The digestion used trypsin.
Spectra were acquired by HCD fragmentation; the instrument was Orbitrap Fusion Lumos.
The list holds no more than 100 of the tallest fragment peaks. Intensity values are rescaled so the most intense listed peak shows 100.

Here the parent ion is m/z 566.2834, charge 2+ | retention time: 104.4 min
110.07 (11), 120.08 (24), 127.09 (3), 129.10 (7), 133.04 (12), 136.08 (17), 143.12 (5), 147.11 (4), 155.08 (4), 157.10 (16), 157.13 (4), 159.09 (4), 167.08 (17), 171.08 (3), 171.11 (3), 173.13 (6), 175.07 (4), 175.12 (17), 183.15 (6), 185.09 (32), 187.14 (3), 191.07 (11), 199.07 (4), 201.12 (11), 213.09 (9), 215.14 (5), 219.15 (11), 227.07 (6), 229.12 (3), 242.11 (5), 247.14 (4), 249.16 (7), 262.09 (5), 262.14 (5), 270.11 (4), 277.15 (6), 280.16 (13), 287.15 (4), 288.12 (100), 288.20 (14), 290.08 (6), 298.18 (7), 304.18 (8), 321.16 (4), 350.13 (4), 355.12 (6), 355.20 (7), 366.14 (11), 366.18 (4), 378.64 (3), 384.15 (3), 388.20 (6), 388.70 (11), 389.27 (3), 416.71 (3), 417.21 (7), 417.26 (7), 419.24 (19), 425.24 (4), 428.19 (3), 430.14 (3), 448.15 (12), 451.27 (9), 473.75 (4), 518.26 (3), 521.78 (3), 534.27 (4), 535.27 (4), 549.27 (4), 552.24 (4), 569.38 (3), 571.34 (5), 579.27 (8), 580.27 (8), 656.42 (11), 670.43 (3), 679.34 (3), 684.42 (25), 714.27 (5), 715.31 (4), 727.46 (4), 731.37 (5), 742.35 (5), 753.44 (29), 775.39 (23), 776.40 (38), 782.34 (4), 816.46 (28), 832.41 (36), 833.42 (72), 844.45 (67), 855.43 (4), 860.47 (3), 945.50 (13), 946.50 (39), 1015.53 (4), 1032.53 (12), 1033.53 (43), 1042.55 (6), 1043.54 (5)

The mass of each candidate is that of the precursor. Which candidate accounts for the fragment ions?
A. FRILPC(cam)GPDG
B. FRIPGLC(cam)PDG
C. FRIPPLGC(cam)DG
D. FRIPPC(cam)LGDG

B
Count of matched b and y ions: 6 for A, 9 for B, 4 for C and 4 for D.

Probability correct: 0.99
Peak labels: 191.07 y2; 288.12 y3; 448.15 y4; 715.31 y7; 304.18 b2; 417.26 b3; 571.34 b5; 684.42 b6; 844.45 b7; 270.11 y3-H2O; 430.14 y4-H2O; 287.15 b2-NH3; 389.27 a3; 656.42 a6; 816.46 a7; 120.08 imm. F; 133.04 imm. C(cam)